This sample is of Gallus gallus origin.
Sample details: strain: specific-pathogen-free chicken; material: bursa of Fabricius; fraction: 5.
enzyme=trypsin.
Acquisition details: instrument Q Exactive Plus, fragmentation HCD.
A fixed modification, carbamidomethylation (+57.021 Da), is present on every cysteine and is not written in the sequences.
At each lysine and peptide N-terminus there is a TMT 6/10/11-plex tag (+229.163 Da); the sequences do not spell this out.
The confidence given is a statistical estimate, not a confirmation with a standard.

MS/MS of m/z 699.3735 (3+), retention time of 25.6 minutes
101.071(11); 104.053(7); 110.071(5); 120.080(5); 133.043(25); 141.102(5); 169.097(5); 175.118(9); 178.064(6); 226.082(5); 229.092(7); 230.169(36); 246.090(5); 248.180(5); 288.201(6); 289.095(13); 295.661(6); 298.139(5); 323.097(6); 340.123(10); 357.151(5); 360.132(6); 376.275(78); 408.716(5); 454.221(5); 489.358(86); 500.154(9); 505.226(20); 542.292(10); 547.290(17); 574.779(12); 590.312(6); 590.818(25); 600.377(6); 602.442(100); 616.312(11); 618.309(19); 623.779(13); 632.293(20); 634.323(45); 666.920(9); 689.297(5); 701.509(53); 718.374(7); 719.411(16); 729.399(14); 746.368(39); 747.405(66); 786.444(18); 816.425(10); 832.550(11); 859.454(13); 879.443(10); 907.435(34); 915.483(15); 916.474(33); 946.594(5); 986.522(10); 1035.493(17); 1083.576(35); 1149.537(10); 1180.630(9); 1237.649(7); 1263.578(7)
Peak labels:
ion	m/z
Imm-Q	101.07
Imm-C(cam)	133.04
y1+	175.12
whole tag	230.17
int(PAE)	298.14
b2+	505.23
y10++	542.29
a3+	590.31
y11++	590.82
y5+	600.38
b3+	618.31
a4+	718.37
b4+	746.37
y7+	786.44
b5+	859.45
y8+	915.48
b6+	916.47
y9+	986.52
y10+	1083.58
y11+	1180.63
y12+	1237.65
Match: DCLQLGPPAEGEVVQVR, confident
Mods: only the fixed ones
Mass error: +2.5 ppm
Bond coverage: 11 of 16
From protein: Lysine-specific demethylase 4A (KDM4A, E1C6D5)
Precursor neutral mass: 2095.099 Da
Residues the ladder does not order: D1-C2, G11-E12, V13-V16